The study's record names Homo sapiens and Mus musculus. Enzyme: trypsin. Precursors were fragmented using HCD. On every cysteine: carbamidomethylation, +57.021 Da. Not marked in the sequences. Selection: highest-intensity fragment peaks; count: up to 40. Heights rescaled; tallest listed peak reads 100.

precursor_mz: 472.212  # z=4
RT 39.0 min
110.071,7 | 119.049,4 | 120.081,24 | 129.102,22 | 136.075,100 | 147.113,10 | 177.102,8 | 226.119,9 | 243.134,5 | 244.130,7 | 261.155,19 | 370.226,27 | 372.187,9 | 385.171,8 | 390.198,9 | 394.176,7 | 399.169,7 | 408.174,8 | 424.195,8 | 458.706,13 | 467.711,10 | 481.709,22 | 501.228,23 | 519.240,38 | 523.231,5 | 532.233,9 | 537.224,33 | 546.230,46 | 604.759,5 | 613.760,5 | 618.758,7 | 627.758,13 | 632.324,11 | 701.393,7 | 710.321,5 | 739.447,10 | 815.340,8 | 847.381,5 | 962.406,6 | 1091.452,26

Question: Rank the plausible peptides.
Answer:
1) EDHGRGYFEYIEENK (99%)

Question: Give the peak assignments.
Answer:
ion	m/z
y1+ +K	147.113
y2+ +N	261.155
y3+ +E	390.198
y4+ +E	519.240
y5+ +I	632.324
b7+	815.340
b7++	408.174
b8+ +F	962.406
b8++	481.709
b9+ +E	1091.452
b9++	546.230
b10++ +Y	627.758
y1-H2O+	129.102
y2-NH3+	244.130
y3-H2O+	372.187
y4-H2O+	501.228
b7-H2O++	399.169
b9-H2O++	537.224
b10-H2O++	618.758
precursor-H2O++++	467.711
internal IE	243.134
imm H	110.071
imm F	120.081
imm Y	136.075